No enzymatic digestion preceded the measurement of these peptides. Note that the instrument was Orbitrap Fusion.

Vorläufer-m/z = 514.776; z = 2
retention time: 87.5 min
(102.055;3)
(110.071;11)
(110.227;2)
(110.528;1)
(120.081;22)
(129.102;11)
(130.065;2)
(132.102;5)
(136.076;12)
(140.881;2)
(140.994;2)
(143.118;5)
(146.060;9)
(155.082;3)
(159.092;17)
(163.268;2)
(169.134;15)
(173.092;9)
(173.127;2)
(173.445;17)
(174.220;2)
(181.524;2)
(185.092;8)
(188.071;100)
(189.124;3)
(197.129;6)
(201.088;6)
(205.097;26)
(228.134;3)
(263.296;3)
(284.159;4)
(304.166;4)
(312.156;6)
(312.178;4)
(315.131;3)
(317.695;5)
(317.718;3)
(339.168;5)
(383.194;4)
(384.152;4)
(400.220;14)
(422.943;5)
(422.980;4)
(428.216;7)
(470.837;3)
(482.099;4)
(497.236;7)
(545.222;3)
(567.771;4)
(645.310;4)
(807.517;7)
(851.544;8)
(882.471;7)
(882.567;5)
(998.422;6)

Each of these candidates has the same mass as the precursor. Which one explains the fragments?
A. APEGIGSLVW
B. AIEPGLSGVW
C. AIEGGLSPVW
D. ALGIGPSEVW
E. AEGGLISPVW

E; AEGGLISPVW.

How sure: high, 99%
Peak labels: 102.055 immonium E | 159.092 immonium W | 173.092 a2+ | 201.088 b2+ | 205.097 y1+ | 304.166 y2+ | 315.131 b4+ | 400.220 a5+ | 428.216 b5+